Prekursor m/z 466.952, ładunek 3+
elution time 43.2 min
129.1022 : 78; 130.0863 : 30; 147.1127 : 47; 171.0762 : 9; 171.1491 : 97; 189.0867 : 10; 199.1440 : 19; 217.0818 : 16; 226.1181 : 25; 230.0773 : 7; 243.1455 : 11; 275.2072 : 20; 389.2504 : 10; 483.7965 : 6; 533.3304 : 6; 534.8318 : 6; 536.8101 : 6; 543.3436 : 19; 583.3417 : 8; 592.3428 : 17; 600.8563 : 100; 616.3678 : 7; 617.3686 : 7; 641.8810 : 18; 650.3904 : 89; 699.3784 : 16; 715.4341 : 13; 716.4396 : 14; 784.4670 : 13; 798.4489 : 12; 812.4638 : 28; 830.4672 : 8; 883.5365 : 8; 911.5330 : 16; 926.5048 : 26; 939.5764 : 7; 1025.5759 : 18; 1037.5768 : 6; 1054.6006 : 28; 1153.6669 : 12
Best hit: VVDNLRTVINKK (near certain)
PTMs: none
Intensity explained: 65%
Cleavages seen: 7 of 11
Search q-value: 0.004
Protein: Beta-galactosidase (LOC113504558, A0A7E5WQU6)
Species: Trichoplusia ni
Measured neutral mass: 1397.834 Da
Order not shown by the fragments: N4-T7, V8-I9
Annotated peaks: 129.1022 y1-H2O; 130.0863 y1-NH3; 147.1127 y1; 171.1491 a2; 199.1440 b2; 230.0773 internal-DN; 243.1455 internal-NK; 275.2072 y2; 389.2504 y3; 534.8318 y9-NH3 2+; 543.3436 y9 2+; 592.3428 y10-NH3 2+; 600.8563 y10 2+; 641.8810 y11-NH3 2+; 650.3904 y11 2+; 798.4489 b7

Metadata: Organism(s): Trichoplusia ni. Experimental condition: strain: High Five cells; material: purified recombinant human UBR4/KCMF1/CALM1 complex with copurified insect proteins; extract: HisTrap affinity and size-exclusion purification. The digesting enzyme was trypsin. The measurements used Orbitrap Exploris 480 as the mass spectrometer and HCD for fragmentation.